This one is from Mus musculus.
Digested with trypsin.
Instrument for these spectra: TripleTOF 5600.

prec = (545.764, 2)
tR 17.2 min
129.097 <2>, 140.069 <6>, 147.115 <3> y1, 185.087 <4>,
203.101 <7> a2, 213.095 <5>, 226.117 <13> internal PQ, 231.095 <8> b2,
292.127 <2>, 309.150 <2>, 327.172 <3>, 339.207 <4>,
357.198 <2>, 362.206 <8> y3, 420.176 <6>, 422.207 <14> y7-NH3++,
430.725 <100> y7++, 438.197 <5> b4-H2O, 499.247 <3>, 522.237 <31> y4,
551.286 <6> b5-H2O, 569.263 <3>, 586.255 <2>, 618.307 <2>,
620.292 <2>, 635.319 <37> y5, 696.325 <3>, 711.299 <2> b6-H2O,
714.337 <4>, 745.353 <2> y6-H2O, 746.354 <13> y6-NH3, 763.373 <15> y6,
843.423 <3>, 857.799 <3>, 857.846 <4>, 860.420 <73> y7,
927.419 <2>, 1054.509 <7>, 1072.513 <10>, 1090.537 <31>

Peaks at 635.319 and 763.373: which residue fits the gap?
The spacing of 128.054 matches glutamine (Q), whose residue mass is 128.059.

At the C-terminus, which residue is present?
K, lysine.

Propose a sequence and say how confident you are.
  ETPQLC[Carbamidomethyl]SQK (confidence 99%)

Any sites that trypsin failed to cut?
None were missed.